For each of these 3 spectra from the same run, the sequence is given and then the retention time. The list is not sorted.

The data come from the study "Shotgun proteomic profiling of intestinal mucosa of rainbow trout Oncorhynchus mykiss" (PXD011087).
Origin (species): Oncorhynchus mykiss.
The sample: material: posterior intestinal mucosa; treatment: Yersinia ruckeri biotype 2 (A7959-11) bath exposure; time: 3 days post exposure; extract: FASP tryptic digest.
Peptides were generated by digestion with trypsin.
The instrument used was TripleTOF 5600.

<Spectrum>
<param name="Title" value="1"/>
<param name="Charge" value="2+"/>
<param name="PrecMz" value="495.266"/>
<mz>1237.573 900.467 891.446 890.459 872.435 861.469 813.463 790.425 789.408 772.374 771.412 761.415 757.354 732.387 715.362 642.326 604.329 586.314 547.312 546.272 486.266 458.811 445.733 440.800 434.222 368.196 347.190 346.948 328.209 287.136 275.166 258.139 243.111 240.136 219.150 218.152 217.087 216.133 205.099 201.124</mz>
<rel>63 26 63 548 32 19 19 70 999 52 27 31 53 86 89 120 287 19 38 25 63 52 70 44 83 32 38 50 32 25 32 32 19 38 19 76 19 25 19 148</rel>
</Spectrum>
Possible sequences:
1. VTGQGLSEAK	99%
Ion assignments: 201.124 (b2+), 218.152 (y2+), 240.136 (b3-H2O+), 243.111 (int GQG), 287.136 (int TGQ), 347.190 (y3+), 368.196 (b4-H2O+), 434.222 (y4+), 445.733 (y9++), 486.266 (parent-H2O++), 547.312 (y5+), 586.314 (y6-H2O+), 604.329 (y6+), 715.362 (y7-NH3+), 732.387 (y7+), 771.412 (y8-H2O+), 772.374 (b8+), 789.408 (y8+), 872.435 (y9-H2O+), 890.459 (y9+)
Eluted at 19.0 min

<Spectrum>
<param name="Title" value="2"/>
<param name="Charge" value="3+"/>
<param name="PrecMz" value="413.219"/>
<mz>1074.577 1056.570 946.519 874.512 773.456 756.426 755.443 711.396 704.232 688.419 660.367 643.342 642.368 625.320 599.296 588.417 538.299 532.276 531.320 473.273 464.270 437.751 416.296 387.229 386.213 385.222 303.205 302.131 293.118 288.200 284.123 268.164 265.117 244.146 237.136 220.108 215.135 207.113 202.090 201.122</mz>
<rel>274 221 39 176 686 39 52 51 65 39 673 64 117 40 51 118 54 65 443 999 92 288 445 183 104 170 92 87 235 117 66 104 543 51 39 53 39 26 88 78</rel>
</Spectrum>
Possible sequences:
1. YEATLEDLRK	99%
Ion assignments: 265.117 (a2+), 293.118 (b2+), 385.222 (int DLR), 387.229 (y6++), 416.296 (y3+), 437.751 (y7++), 464.270 (y8-H2O++), 473.273 (y8++), 531.320 (y4+), 642.368 (y5-H2O+), 643.342 (y5-NH3+), 660.367 (y5+), 755.443 (y6-H2O+), 756.426 (y6-NH3+), 773.456 (y6+), 874.512 (y7+), 1056.570 (y9-H2O+), 1074.577 (y9+)
Eluted at 38.4 min

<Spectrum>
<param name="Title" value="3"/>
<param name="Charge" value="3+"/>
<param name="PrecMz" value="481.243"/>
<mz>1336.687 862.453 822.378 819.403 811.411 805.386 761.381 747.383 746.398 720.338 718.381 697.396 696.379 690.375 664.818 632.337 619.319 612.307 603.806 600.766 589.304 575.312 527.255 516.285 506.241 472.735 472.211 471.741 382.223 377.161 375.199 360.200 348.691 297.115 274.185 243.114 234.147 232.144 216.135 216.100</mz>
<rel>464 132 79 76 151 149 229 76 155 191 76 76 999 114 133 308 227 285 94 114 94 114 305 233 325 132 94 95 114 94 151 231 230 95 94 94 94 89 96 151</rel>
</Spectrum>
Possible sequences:
1. LKEEHDALMAER	99%
Ion assignments: 375.199 (y3+), 506.241 (y4+), 600.766 (y10++), 619.319 (y5+), 664.818 (y11++), 805.386 (y7+)
Eluted at 26.6 min